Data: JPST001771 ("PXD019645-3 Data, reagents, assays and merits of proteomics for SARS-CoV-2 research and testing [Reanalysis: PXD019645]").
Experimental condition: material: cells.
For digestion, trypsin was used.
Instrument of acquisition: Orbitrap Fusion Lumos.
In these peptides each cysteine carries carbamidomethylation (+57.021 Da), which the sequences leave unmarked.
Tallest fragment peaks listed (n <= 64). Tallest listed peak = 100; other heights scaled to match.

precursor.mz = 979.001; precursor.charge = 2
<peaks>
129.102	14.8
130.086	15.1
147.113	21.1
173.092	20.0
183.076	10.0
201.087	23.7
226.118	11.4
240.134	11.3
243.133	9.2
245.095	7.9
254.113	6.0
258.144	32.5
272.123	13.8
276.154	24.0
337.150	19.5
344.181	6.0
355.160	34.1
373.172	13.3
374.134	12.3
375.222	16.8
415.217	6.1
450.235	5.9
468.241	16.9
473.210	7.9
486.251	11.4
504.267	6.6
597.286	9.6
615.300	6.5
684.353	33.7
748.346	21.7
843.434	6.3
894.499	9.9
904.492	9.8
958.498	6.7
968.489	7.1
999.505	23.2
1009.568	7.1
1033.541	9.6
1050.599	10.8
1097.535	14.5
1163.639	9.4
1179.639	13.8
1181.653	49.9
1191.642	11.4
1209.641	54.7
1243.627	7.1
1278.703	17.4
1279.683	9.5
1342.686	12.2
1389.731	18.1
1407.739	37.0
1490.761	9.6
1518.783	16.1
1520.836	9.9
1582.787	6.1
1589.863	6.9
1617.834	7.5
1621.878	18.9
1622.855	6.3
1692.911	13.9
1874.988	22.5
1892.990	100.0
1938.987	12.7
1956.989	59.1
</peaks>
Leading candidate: EAATLEVERPLPM[+15.9949]EVEK
How sure: very strong, 99%
Matched intensity: 71%
Cleavages seen: 12 of 16
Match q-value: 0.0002
Precursor neutral mass: 1955.987 Da
Residues whose order the peaks leave open: E1-A2, E8-R9, P10-L11, P12-M13
Annotated peaks:
<peaks>
129.102	14.8 (y1-H2O)
130.086	15.1 (y1-NH3)
147.113	21.1 (y1)
173.092	20.0 (a2)
183.076	10.0 (b2-H2O)
201.087	23.7 (b2)
226.118	11.4 (?)
240.134	11.3 (?)
243.133	9.2 (?)
245.095	7.9 (?)
254.113	6.0 (b3-H2O)
258.144	32.5 (y2-H2O)
272.123	13.8 (b3)
276.154	24.0 (y2)
337.150	19.5 (?)
344.181	6.0 (internal TLE)
355.160	34.1 (b4-H2O)
373.172	13.3 (b4)
374.134	12.3 (internal PM[+15.9949]E)
375.222	16.8 (y3)
415.217	6.1 (internal ATLE)
450.235	5.9 (?)
468.241	16.9 (b5-H2O)
473.210	7.9 (?)
486.251	11.4 (b5)
504.267	6.6 (y4)
597.286	9.6 (b6-H2O)
615.300	6.5 (b6)
684.353	33.7 (y6-CH4SO)
748.346	21.7 (y6)
843.434	6.3 (y14++)
894.499	9.9 (?)
904.492	9.8 (?)
958.498	6.7 (y8)
968.489	7.1 (?)
999.505	23.2 (b9)
1009.568	7.1 (?)
1033.541	9.6 (?)
1050.599	10.8 (?)
1097.535	14.5 (?)
1163.639	9.4 (?)
1179.639	13.8 (y10-CH4SO)
1181.653	49.9 (a11)
1191.642	11.4 (b11-H2O)
1209.641	54.7 (b11)
1243.627	7.1 (y10)
1278.703	17.4 (y11-CH4SO)
1279.683	9.5 (?)
1342.686	12.2 (y11)
1389.731	18.1 (b13-CH4SO)
1407.739	37.0 (y12-CH4SO)
1490.761	9.6 (?)
1518.783	16.1 (b14-CH4SO)
1520.836	9.9 (y13-CH4SO)
1582.787	6.1 (b14)
1589.863	6.9 (?)
1617.834	7.5 (b15-CH4SO)
1621.878	18.9 (y14-CH4SO)
1622.855	6.3 (?)
1692.911	13.9 (y15-CH4SO)
1874.988	22.5 (?)
1892.990	100.0 (?)
1938.987	12.7 (?)
1956.989	59.1 (p)
</peaks>